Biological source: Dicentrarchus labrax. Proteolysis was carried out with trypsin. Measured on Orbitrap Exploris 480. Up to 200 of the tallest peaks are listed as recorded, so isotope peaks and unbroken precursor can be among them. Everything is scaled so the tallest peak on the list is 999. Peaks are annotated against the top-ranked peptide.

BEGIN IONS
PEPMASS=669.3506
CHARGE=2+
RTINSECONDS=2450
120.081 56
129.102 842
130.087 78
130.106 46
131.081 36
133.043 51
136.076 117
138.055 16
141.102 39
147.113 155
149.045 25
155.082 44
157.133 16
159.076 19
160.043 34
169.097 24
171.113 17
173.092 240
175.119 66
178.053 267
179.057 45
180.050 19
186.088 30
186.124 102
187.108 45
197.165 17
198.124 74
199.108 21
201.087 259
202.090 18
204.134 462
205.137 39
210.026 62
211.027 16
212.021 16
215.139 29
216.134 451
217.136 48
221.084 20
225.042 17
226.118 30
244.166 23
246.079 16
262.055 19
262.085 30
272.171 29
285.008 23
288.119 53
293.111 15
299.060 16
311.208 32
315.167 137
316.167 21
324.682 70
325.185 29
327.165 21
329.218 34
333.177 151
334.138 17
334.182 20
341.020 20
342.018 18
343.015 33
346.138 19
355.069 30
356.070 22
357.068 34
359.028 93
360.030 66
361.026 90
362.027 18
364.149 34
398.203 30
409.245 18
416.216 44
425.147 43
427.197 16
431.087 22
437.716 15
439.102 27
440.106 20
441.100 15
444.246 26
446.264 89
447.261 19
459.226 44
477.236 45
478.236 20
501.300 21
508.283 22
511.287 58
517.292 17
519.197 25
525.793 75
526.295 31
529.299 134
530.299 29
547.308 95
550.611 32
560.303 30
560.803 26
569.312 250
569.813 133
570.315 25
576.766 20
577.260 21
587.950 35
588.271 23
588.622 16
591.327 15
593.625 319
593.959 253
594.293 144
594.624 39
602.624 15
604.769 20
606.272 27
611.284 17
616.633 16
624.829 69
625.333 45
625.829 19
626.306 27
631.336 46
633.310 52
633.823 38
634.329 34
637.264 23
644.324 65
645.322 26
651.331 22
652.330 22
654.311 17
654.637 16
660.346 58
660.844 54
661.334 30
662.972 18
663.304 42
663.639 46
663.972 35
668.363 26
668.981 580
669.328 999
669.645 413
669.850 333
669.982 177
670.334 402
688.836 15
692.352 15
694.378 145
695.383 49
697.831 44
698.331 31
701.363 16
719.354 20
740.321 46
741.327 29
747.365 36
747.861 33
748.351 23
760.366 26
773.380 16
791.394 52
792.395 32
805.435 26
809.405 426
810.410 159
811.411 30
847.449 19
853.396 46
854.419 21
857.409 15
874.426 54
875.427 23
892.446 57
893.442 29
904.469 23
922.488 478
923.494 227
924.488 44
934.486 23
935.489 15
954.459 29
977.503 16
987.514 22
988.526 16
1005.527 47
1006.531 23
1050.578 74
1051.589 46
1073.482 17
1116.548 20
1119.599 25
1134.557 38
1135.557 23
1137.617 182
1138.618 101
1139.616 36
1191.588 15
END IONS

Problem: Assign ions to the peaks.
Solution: 120.081 -> imm F; 129.102 -> y1-H2O+; 130.087 -> y1-NH3+; 130.106 -> y1-H2O+ isotope; 147.113 -> y1+; 173.092 -> a2+; 186.124 -> y2-H2O+; 187.108 -> y2-NH3+; 198.124 -> internal-SK-H2O; 201.087 -> b2+; 202.090 -> b2+ isotope; 204.134 -> y2+; 205.137 -> y2+ isotope; 215.139 -> internal-TL; 216.134 -> internal-SK; 217.136 -> internal-SK isotope; 288.119 -> b3+; 311.208 -> internal-SKI-H2O; 315.167 -> y3-H2O+; 316.167 -> y3-H2O+ isotope; 329.218 -> internal-SKI; 333.177 -> y3+; 334.182 -> y3+ isotope; 346.138 -> internal-DFT-H2O; 364.149 -> internal-DFT; 398.203 -> b4-H2O+; 416.216 -> b4+; 437.716 -> b8-H2O++; 444.246 -> internal-SKID; 446.264 -> y4+; 477.236 -> internal-IDFT; 478.236 -> internal-IDFT isotope; 501.300 -> a5+; 511.287 -> b5-H2O+; 525.793 -> y9++; 526.295 -> y9++ isotope; 529.299 -> b5+; 530.299 -> b5+ isotope; 547.308 -> y5+; 560.303 -> y10-H2O++; 560.803 -> y10-H2O++ isotope; 569.312 -> y10++; 569.813 -> y10++ isotope; 570.315 -> y10++ 2nd isotope; 624.829 -> y11-H2O++; 625.333 -> y11-H2O++ isotope; 625.829 -> y11-H2O++ 2nd isotope; 644.324 -> b6+; 645.322 -> b6+ isotope; 660.346 -> parent-H2O++; 660.844 -> parent-H2O++ isotope; 694.378 -> y6+; 695.383 -> y6+ isotope; 773.380 -> b7-H2O+; 791.394 -> b7+; 792.395 -> b7+ isotope; 809.405 -> y7+; 810.410 -> y7+ isotope; 811.411 -> y7+ 2nd isotope; 874.426 -> b8-H2O+; 875.427 -> b8-H2O+ isotope; 892.446 -> b8+; 893.442 -> b8+ isotope; 922.488 -> y8+; 923.494 -> y8+ isotope; 987.514 -> b9-H2O+; 988.526 -> b9-H2O+ isotope; 1005.527 -> b9+; 1006.531 -> b9+ isotope; 1050.578 -> y9+; 1051.589 -> y9+ isotope; 1116.548 -> b10-H2O+; 1119.599 -> y10-H2O+; 1137.617 -> y10+; 1138.618 -> y10+ isotope; 1139.616 -> y10+ 2nd isotope; 1191.588 -> b11+

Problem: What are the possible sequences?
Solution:
#1 AESKIDFTLEGK - 0.99

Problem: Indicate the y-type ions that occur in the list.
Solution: y1, y2, y3, y4, y5, y6, y7, y8, y9 and y10.

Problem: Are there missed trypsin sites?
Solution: n = 1; after K4.

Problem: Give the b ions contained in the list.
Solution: b2, b3, b4, b5, b6, b7, b8, b9 and b11.

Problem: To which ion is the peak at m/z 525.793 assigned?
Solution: The ion observed at m/z 525.793 is y9++. It represents the last 9 residues (KIDFTLEGK), charge 2+.